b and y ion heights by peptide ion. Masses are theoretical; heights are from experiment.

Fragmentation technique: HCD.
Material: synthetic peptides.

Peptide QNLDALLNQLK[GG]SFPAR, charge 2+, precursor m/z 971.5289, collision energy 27
175.119=9 y1
243.109=16 b2
343.209=64 y3
356.193=14 b3
471.220=13 b4
490.277=23 y4
542.257=16 b5
577.309=56 y5
655.341=21 b6
700.904=4 y11²⁺
736.423=7 y12²⁺
768.425=12 b7
793.936=4 y13²⁺
819.447=39 y6
850.478=14 y14²⁺
882.468=7 b8
907.500=6 y15²⁺
932.531=32 y7
1010.527=5 b9
1060.590=31 y8
1123.611=7 b10
1174.633=100 y9
1287.717=81 y10
1365.749=12 b11
1400.801=35 y11
1452.781=3 b12
1471.838=22 y12
1586.865=18 y13
1599.849=7 b13
1699.949=9 y14

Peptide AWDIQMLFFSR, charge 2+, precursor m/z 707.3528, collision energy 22
175.119=16 y1
258.124=61 b2
262.151=19 y2
373.151=90 b3
409.219=17 y3
486.235=22 b4
556.288=41 y4
614.293=19 b5
669.372=38 y5
800.412=63 y6
858.418=22 b7
928.471=93 y7
1041.555=29 y8
1156.582=100 y9

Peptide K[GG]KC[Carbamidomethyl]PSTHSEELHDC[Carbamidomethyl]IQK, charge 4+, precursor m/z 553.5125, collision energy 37
147.113=84 y1
275.171=31 y2
371.240=41 b2
388.255=13 y3
400.690=41 y6²⁺
457.232=21 y7²⁺
465.882=21 y11³⁺
477.235=24 b7²⁺
516.912=11 b12³⁺
520.751=19 b8²⁺
521.753=11 y8²⁺
531.271=52 b3
548.286=39 y4
555.255=79 b13³⁺
560.926=15 y14³⁺
585.272=33 b9²⁺
608.598=70 b14³⁺
614.270=20 y15³⁺
629.790=42 y10²⁺
646.293=14 b15³⁺
649.793=65 b10²⁺
663.313=100 y5
698.320=34 y11²⁺
706.335=47 b11²⁺
748.844=17 y12²⁺
792.360=21 y13²⁺
800.372=49 y6
832.378=33 b13²⁺
840.886=24 y14²⁺
1042.499=13 y8
1171.541=12 y9
1258.573=20 y10

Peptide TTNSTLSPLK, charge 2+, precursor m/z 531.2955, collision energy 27
147.113=6 y1
203.103=51 b2
260.197=1 y2
317.146=3 b3
357.250=21 y3
404.178=4 b4
430.248=4 y8²⁺
444.282=21 y4
480.772=7 y9²⁺
557.366=15 y5
658.413=20 y6
745.445=35 y7
859.488=100 y8
960.536=6 y9

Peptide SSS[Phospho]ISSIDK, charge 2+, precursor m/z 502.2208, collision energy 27
147.113=21 y1
175.071=44 b2
262.140=24 y2
342.070=8 b3
375.224=8 y3
458.705=5 y8²⁺
462.256=21 y4
542.186=2 b5
549.288=100 y5
662.372=30 y6
829.370=37 y7
916.402=2 y8

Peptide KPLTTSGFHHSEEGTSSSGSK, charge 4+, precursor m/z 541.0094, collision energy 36
147.113=27 y1
226.155=14 b2
233.119=4 y5²⁺
234.145=23 y2
291.166=34 y3
339.239=8 b3
378.198=56 y4
398.540=3 b11³⁺
440.287=10 b4
441.554=4 b12³⁺
465.230=69 y5
552.262=100 y6
553.791=7 b10²⁺
596.757=4 y12²⁺
597.307=15 b11²⁺
653.310=29 y7
661.828=15 b12²⁺
665.287=5 y13²⁺
685.388=4 b7
710.332=25 y8
726.349=9 b13²⁺
754.860=19 b14²⁺
832.456=6 b8
839.374=10 y9
861.372=4 y17²⁺
911.896=5 y18²⁺
968.417=7 y10
969.515=18 b9
1055.449=10 y11
1192.508=5 y12

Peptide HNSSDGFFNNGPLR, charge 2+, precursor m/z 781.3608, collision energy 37
175.119=30 y1
252.109=94 b2
339.141=8 b3
385.256=9 y3
442.277=20 y4
541.200=7 b5
556.320=12 y5
670.363=19 y6
745.290=3 b7
817.432=27 y7
892.358=4 b8
964.500=10 y8
1021.521=100 y9
1136.548=19 y10
1223.580=27 y11
1310.612=63 y12
1424.655=51 y13

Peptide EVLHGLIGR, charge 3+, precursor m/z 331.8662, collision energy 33
175.119=33 y1
232.140=87 y2
326.698=75 y6²⁺
345.224=55 y3
383.240=4 y7²⁺
458.309=12 y4
515.330=100 y5
652.389=8 y6

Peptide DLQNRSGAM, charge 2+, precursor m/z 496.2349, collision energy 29
150.058=43 y1
221.095=10 y2
229.118=20 b2
357.177=3 b3
365.149=4 y4
382.179=9 y7²⁺
438.721=2 y8²⁺
521.250=10 y5
627.321=10 b5
635.293=68 y6
714.353=5 b6
763.352=100 y7
771.374=20 b7
842.411=40 b8

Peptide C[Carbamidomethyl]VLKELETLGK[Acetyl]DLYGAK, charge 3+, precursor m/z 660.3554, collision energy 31
147.113=10 y1
218.150=3 y2
260.106=15 b2
275.171=16 y3
373.190=9 b3
438.235=21 y4
447.240=3 y8²⁺
487.255=10 b8²⁺
551.319=11 y5
630.328=8 b5
666.346=41 y6
743.412=5 b6
836.451=16 y7
860.480=4 y15²⁺
872.455=10 b7
893.473=100 y8
973.502=19 b8
1006.557=11 y9
1107.604=8 y10

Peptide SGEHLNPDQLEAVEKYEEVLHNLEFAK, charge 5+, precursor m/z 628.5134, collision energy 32
145.061=3 b2
147.113=16 y1
218.150=9 y2
319.648=8 b6²⁺
365.218=11 y3
368.175=7 b7²⁺
411.162=14 b4
425.688=13 b8²⁺
429.727=19 y7²⁺
486.269=8 y8²⁺
489.717=10 b9²⁺
494.261=7 y4
524.246=26 b5
535.803=4 y9²⁺
540.619=3 y13³⁺
546.259=3 b10²⁺
583.633=3 y14³⁺
600.325=6 y10²⁺
607.345=9 y5
616.656=10 y15³⁺
638.289=100 b6
640.335=21 y16³⁺
664.846=6 y11²⁺
683.349=21 y17³⁺
721.044=17 y18³⁺
721.388=40 y6
735.342=1 b7
746.378=16 y12²⁺
763.730=2 y19³⁺
802.073=3 y20³⁺
810.425=12 y13²⁺
834.423=4 y21³⁺
850.369=17 b8
858.447=23 y7
874.946=14 y14²⁺
924.481=6 y15²⁺
959.999=12 y16²⁺
971.531=10 y8
978.428=14 b9
1024.520=8 y17²⁺
1070.599=3 y9
1081.062=3 y18²⁺
1091.512=2 b10
1199.642=4 y10
1328.684=3 y11
1491.748=3 y12

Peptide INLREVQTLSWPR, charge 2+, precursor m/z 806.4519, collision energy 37
175.119=86 y1
228.134=88 b2
272.172=91 y2
497.319=31 b4
545.283=31 y4
725.430=40 b6
749.910=25 y12²⁺
759.415=26 y6
853.489=26 b7
887.473=72 y7
954.537=31 b8
986.542=74 y8
1067.621=23 b9
1115.584=77 y9
1154.653=100 b10
1340.732=52 b11

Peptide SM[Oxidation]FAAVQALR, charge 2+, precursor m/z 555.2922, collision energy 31
175.119=5 y1
235.075=52 b2
288.203=3 y2
359.240=6 y3
382.143=19 b3
453.180=4 b4
487.299=14 y4
511.776=1 y9²⁺
524.217=3 b5
586.367=22 y5
657.404=46 y6
728.441=53 y7
875.510=100 y8

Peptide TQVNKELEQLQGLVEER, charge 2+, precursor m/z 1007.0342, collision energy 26
230.114=75 b2
304.162=50 y2
329.182=25 b3
433.204=50 y3
532.273=50 y4
700.362=50 b6
702.378=75 y6
785.925=25 y13²⁺
813.446=25 b7
830.437=75 y7
842.947=50 y14²⁺
892.481=75 y15²⁺
942.489=25 b8
943.521=50 y8
1071.579=75 y9
1183.632=25 b10
1200.622=75 y10
1313.706=75 y11
1442.749=100 y12